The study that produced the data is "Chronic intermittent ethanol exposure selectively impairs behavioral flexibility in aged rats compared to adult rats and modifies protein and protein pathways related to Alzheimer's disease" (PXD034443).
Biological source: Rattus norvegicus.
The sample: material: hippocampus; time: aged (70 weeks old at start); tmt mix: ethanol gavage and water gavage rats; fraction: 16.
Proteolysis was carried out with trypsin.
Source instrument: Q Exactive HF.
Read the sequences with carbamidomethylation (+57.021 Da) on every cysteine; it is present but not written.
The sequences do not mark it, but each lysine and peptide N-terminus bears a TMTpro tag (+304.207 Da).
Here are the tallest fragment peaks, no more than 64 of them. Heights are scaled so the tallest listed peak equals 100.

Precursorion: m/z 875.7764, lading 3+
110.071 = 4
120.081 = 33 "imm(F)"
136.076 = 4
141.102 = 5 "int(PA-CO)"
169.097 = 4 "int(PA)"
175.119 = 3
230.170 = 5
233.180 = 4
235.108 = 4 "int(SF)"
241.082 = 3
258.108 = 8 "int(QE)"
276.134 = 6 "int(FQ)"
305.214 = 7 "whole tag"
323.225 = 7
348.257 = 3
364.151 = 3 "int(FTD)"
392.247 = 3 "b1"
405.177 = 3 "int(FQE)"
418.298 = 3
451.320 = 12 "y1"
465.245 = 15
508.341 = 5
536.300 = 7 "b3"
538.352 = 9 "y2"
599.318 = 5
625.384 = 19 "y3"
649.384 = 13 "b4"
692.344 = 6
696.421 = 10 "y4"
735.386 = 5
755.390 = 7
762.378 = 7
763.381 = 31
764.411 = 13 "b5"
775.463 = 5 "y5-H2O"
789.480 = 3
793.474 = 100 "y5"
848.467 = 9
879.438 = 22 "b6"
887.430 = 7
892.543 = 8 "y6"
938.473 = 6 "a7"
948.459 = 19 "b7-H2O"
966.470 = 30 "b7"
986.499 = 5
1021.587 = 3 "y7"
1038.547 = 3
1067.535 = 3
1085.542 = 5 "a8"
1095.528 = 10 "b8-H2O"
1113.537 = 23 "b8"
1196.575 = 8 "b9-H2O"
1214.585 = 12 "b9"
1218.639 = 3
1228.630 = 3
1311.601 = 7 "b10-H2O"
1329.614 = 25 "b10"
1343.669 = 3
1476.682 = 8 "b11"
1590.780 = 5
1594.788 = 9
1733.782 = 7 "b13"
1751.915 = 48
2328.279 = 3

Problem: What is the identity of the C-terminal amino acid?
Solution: K, lysine.

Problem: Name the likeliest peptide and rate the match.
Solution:
1. SGSIDDSFTDFQEVPASSK, near certain

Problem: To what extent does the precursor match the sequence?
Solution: From the calculated m/z, 875.7774, an error of -1.1 ppm follows.

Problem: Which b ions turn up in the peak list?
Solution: b1, b3, b4, b5, b6, b7, b8, b9, b10, b11 and b13.

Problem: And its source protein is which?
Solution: Synergin gamma (Synrg, Q9JKC9), residues 565 to 583.

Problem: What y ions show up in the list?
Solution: y1, y2, y3, y4, y5, y6 and y7.